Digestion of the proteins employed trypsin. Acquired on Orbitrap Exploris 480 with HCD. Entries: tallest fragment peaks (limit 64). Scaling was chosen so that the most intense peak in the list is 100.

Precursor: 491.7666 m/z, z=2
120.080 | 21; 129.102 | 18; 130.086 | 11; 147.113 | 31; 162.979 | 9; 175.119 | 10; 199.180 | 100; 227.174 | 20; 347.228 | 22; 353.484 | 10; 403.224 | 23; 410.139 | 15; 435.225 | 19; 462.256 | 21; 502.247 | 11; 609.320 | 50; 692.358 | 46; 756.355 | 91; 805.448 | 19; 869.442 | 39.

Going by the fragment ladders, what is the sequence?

The precursor ion (m/z 491.7666, charge 2+) has a neutral mass of 981.519 Da.

Beginning at water plus a proton (19.018), read the y ions from the C-terminus:
y1 147.113: +128.095 = K
y3 347.228: +200.115 = a gap that could be L/I + S, or T + V
y4 462.256: +115.028 = D
y5 609.320: +147.064 = F
y6 756.355: +147.035 = M(+15.99)
y7 869.442: +113.087 = L/I
The last y ion falls 113.08 short of MH+, which corresponds to L/I

These steps get as far as LLM[Oxidation]FD[200.115]K, leaving the gaps open. Each L may be isoleucine.

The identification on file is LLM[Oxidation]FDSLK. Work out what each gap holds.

SL weighs 200.116, for the gap of 200.115.
The peptide's calculated mass is 981.521 Da.

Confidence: 99%
Marked peaks: 147.11: y1, 347.23: y3, 462.26: y4, 609.32: y5, 756.36: y6, 869.44: y7, 435.23: y7 2+, 227.17: b2, 129.10: y1-H2O, 130.09: y1-NH3, 692.36: y6-CH4SO, 805.45: y7-CH4SO, 403.22: y7-CH4SO 2+, 199.18: a2, 410.14: internal M[Oxidation]FD, 120.08: Imm-F